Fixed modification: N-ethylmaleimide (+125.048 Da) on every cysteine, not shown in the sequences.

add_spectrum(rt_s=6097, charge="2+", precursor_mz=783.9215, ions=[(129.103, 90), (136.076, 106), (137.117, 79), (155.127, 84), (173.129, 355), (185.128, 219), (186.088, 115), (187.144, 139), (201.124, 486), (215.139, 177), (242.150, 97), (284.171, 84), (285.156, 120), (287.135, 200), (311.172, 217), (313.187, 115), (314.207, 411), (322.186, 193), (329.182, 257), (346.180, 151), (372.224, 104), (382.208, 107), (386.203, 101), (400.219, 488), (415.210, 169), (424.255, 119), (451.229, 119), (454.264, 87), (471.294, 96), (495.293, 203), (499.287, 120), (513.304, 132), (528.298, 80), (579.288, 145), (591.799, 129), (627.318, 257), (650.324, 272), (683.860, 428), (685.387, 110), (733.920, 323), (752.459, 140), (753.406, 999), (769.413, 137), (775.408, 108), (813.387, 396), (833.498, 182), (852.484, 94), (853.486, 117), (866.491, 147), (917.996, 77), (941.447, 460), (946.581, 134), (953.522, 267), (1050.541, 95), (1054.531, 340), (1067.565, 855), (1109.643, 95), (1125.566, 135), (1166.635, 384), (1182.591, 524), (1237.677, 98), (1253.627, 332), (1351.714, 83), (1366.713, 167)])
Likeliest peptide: SILAGALQYAQEHR[+10.0083] (confidence 99%)
Modifications: a heavy SILAC label on R14
Elemental formula: C62[13C]6H109N17[15N]4O21
Calculated monoisotopic mass: 1565.8190 Da
Precursor mass error: +6.1 ppm
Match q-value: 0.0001
Source protein: Actin-histidine N-methyltransferase (Setd3, Q9W3U1)
Location: 522-535
Species: Drosophila melanogaster
Fragment ions:
1182.591	y10
201.124	b2
941.447	y7
683.860	y12++
314.207	b3
813.387	y6
173.129	a2
1054.531	y8
1253.627	y11
650.324	y5
627.318	y11++
185.128	y1
495.293	b6-H2O
322.186	y2
1366.713	y12
579.288	y4
1125.566	y9
513.304	b6
591.799	y10++
451.229	y3
424.255	b5-H2O
313.187	internal ALQ
775.408	parent-NH3++
136.076	Imm-Y
242.150	internal LQ

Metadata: The sample was prepared from Drosophila melanogaster. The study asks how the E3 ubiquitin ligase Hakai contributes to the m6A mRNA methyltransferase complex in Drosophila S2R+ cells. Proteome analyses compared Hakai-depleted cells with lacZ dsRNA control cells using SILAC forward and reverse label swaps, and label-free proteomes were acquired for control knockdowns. Recorded for this sample: strain: S2R+; material: cells; silac mix: Hakai knockdown (heavy) vs lacZ control knockdown (light), forward. Digest: trypsin. Fragmentation by HCD; spectra measured on Q Exactive Plus.